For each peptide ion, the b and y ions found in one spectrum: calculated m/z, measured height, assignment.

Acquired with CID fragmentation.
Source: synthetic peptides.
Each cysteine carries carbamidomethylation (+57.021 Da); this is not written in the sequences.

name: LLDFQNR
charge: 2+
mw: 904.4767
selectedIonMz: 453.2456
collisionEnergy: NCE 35
m_z: [175.119, 227.175, 282.648, 289.162, 340.162, 342.202, 396.704, 417.220, 489.271, 564.289, 617.329, 679.316, 731.372, 792.400]
height: [0.007, 0.222, 0.001, 0.034, 0.013, 0.083, 0.033, 0.060, 0.019, 0.118, 0.021, 1.000, 0.005, 0.049]
ion: ["y1", "b2", "y4 2+", "y2", "y5 2+", "b3", "y6 2+", "y3", "b4", "y4", "b5", "y5", "b6", "y6"]

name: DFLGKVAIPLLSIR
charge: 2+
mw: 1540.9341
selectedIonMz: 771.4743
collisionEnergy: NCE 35
m_z: [263.103, 288.203, 366.208, 375.235, 376.187, 406.274, 422.750, 433.208, 471.276, 488.319, 491.326, 555.374, 561.303, 583.885, 584.360, 601.403, 627.876, 640.427, 660.372, 684.419, 698.456, 713.961, 731.409, 811.540, 844.493, 882.577, 941.545, 981.646, 1054.630, 1109.740, 1166.762, 1167.714, 1254.746, 1279.846, 1367.830]
height: [0.072, 0.007, 0.001, 0.035, 0.067, 0.003, 0.001, 0.083, 0.004, 0.020, 0.001, 0.058, 0.085, 0.087, 0.034, 0.014, 0.004, 0.106, 0.337, 0.001, 0.904, 0.293, 0.152, 0.343, 0.266, 1.000, 0.005, 0.854, 0.011, 0.051, 0.132, 0.089, 0.004, 0.008, 0.010]
ion: ["b2", "y2", "b7 2+", "y3", "b3", "y7 2+", "b8 2+", "b4", "b9 2+", "y4", "y9 2+", "y10 2+", "b5", "y11 2+", "b11 2+", "y5", "b12 2+", "y12 2+", "b6", "b13 2+", "y6", "y13 2+", "b7", "y7", "b8", "y8", "b9", "y9", "b10", "y10", "y11", "b11", "b12", "y12", "b13"]

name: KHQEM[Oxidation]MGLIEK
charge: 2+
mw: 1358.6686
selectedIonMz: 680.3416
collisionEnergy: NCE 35
m_z: [266.161, 276.155, 280.176, 389.239, 394.220, 401.173, 419.214, 429.683, 483.735, 486.225, 502.324, 523.262, 542.768, 547.765, 559.345, 607.289, 616.294, 690.385, 801.338, 837.421, 858.360, 966.463, 971.444, 1084.528, 1094.522, 1213.570, 1231.581]
height: [0.027, 0.020, 0.001, 0.022, 0.009, 0.002, 0.002, 0.003, 0.001, 0.017, 0.010, 0.015, 0.028, 0.015, 0.026, 0.075, 1.000, 0.011, 0.013, 0.036, 0.007, 0.046, 0.036, 0.062, 0.084, 0.033, 0.024]
ion: ["b2", "y2", "y5 2+", "y3", "b3", "b6 2+", "y7 2+", "b7 2+", "y8 2+", "b8 2+", "y4", "b4", "b9 2+", "y9 2+", "y5", "b10 2+", "y10 2+", "y6", "b6", "y7", "b7", "y8", "b8", "b9", "y9", "b10", "y10"]

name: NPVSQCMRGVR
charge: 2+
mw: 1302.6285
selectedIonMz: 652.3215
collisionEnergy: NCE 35
m_z: [212.103, 274.187, 311.171, 331.209, 398.203, 453.723, 487.221, 487.310, 497.239, 515.732, 526.262, 546.774, 565.266, 595.300, 618.350, 686.293, 778.381, 817.333, 906.440, 973.434, 993.472, 1030.456, 1092.540, 1129.524, 1189.593]
height: [0.116, 0.035, 0.300, 0.346, 0.104, 0.103, 0.112, 0.112, 0.161, 0.102, 0.064, 0.218, 0.248, 0.607, 0.137, 0.094, 0.122, 0.093, 0.062, 0.362, 0.268, 0.083, 0.063, 1.000, 0.011]
ion: ["b2", "y2", "b3", "y3", "b4", "y7 2+", "b8 2+", "y4", "y8 2+", "b9 2+", "b5", "y9 2+", "b10 2+", "y10 2+", "y5", "b6", "y6", "b7", "y7", "b8", "y8", "b9", "y9", "b10", "y10"]

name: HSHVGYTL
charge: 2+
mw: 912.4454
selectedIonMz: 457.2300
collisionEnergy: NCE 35
m_z: [132.102, 225.098, 231.116, 233.150, 259.627, 341.159, 345.184, 362.157, 388.701, 391.683, 396.213, 453.234, 461.226, 518.247, 552.303, 681.310, 689.362, 776.394, 782.358]
height: [0.010, 0.022, 0.006, 0.291, 0.029, 0.257, 0.007, 0.043, 0.005, 1.000, 0.039, 0.001, 0.014, 0.096, 0.043, 0.415, 0.015, 0.049, 0.060]
ion: ["y1", "b2", "b4 2+", "y2", "b5 2+", "b6 2+", "y6 2+", "b3", "y7 2+", "b7 2+", "y3", "y4", "b4", "b5", "y5", "b6", "y6", "y7", "b7"]

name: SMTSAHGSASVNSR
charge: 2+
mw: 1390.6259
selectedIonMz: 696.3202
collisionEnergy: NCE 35
m_z: [219.080, 262.151, 320.127, 376.194, 380.158, 389.196, 407.159, 457.726, 459.193, 475.262, 478.197, 493.244, 536.760, 562.294, 587.284, 609.264, 615.255, 633.331, 652.804, 672.277, 720.363, 759.309, 777.385, 830.346, 914.444, 917.378, 985.481, 1016.447, 1072.513, 1130.490, 1173.561, 1217.521]
height: [0.017, 0.026, 0.035, 0.117, 0.002, 0.035, 0.027, 0.350, 0.012, 0.109, 0.043, 0.058, 0.153, 0.159, 0.641, 0.009, 0.336, 0.160, 0.035, 0.135, 0.252, 0.130, 1.000, 0.064, 0.779, 0.056, 0.151, 0.069, 0.098, 0.037, 0.038, 0.022]
ion: ["b2", "y2", "b3", "y3", "b8 2+", "y8 2+", "b4", "y9 2+", "b10 2+", "y4", "b5", "y10 2+", "y11 2+", "y5", "y12 2+", "b13 2+", "b6", "y6", "y13 2+", "b7", "y7", "b8", "y8", "b9", "y9", "b10", "y10", "b11", "y11", "b12", "y12", "b13"]

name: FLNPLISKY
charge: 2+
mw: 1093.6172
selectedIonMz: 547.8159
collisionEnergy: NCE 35
m_z: [182.081, 261.160, 310.176, 312.192, 360.718, 375.203, 397.208, 417.740, 457.279, 472.255, 474.282, 510.292, 585.340, 623.376, 698.424, 720.429, 785.456, 834.472, 913.551, 947.556]
height: [0.104, 0.385, 0.071, 0.006, 0.014, 0.431, 0.307, 0.209, 0.064, 0.014, 0.012, 0.118, 0.145, 0.028, 0.364, 0.904, 0.110, 1.000, 0.242, 0.031]
ion: ["y1", "b2", "y2", "y5 2+", "y6 2+", "b3", "y3", "y7 2+", "b8 2+", "b4", "y8 2+", "y4", "b5", "y5", "b6", "y6", "b7", "y7", "b8", "y8"]